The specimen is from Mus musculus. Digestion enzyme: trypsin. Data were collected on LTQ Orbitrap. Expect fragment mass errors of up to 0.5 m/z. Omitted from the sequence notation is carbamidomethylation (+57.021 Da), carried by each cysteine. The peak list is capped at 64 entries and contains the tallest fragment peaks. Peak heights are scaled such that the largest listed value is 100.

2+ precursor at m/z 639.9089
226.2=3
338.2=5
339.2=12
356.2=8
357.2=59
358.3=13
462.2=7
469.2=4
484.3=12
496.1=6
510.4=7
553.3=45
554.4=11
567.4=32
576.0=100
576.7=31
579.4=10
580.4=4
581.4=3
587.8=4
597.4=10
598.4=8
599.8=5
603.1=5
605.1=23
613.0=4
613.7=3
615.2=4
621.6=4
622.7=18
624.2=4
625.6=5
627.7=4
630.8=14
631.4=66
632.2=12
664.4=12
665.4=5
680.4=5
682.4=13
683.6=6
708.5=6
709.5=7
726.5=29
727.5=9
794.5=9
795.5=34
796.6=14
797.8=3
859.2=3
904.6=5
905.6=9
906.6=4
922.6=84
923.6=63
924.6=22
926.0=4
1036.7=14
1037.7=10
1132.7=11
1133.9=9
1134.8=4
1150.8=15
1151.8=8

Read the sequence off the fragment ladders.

Precursor record: m/z 639.9089 | charge 2+ | neutral mass 1277.803 Da.

y series from the C-terminal end, starting value H2O + H+ (19.018):
y? 357.2: +338.2 = a gap of unknown composition
y? 553.3: +196.1 = maybe P + V; order not shown
y? 682.4: +129.1 = E
y? 795.5: +113.1 = L/I
y? 923.6: +128.1 = K/Q
y? 1036.7: +113.1 = L/I
y? 1150.8: +114.1 = N
Delta (MH+ - last y): 128.0 = K/Q

Reading the b ions from the N-terminus, with a proton (1.007) as the start:
b? 356.2: +355.2 = a gap of unknown composition
b? 484.3: +128.1 = K/Q
b? 597.4: +113.1 = L/I
b? 726.5: +129.1 = E
b? 922.6: +196.1 = maybe P + V; order not shown
b? 1132.7: +210.1 = maybe L/I + P; order not shown
Remaining mass between the last b ion and MH+ - H2O: 128.1 = K/Q

Reading, N- to C-terminus: (K/Q)NL(K/Q)LE(196.1 Da)(210.1 Da)(K/Q) (unresolved stretches are given as masses). L stands for leucine or isoleucine, which have the same mass.

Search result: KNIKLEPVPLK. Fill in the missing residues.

- PV: calculated 196.121, observed 196.1
- PL: calculated 210.137, observed 210.1
The whole peptide comes to 1277.807 Da, against 1277.803 measured.

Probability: 0.99
Interpreted peaks:
mz,ion
226.2,b2-NH3
338.2,b3-H2O
339.2,b3-NH3
356.2,b3
357.2,y3
358.3,y3 13C
484.3,b4
553.3,y5
554.4,y5 13C
576.0,y10^2+
579.4,b5-H2O
597.4,b5
631.4,parent-H2O^2+
664.4,y6-H2O
682.4,y6
683.6,y6 13C
708.5,b6-H2O
709.5,b6-NH3
726.5,b6
727.5,b6 13C
795.5,y7
796.6,y7 13C
904.6,b8-H2O
905.6,b8-NH3 or y8-H2O
922.6,b8
923.6,y8
924.6,y8 13C
1036.7,y9
1037.7,y9 13C
1132.7,b10
1133.9,b10 13C
1150.8,y10
1151.8,y10 13C